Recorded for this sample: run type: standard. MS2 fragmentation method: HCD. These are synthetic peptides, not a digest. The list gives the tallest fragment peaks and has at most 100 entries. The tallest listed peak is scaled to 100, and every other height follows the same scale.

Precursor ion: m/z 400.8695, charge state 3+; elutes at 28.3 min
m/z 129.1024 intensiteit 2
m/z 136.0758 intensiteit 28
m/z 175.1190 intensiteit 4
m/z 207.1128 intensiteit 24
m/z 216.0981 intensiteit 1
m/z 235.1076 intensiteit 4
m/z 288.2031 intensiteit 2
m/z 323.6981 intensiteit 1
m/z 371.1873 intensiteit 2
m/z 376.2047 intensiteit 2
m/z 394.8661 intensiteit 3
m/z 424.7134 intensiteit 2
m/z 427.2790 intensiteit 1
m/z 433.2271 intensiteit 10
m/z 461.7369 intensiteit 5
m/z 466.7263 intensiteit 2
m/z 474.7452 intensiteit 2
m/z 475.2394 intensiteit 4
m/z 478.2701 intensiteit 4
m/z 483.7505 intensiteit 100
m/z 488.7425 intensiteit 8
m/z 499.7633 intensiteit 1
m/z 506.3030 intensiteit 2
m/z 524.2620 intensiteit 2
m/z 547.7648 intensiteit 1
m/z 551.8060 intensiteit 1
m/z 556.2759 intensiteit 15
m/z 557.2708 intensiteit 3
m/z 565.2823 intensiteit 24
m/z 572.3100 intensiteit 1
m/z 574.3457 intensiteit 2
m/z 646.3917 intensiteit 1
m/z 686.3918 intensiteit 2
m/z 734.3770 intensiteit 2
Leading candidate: AYTNC[Carbamidomethyl]FRLR [99%]
Error: -0.2 ppm | Explained intensity: 86% | Backbone bonds with an ion: 6 of 8
Fragment assignments:
ion	m/z
y7++	483.7505
Imm-Y	136.0758
a2	207.1128
y8++	565.2823
y8-H2O++	556.2759
y6++	433.2271
y1	175.1190
y7-NH3++	475.2394
b2	235.1076
prec-H2O+++	394.8661
y5-NH3	734.3770
y7-H2O++	474.7452
y5++	376.2047
y4-NH3	574.3457
y6-NH3++	424.7134
y2	288.2031
TN internal	216.0981
y3-NH3	427.2790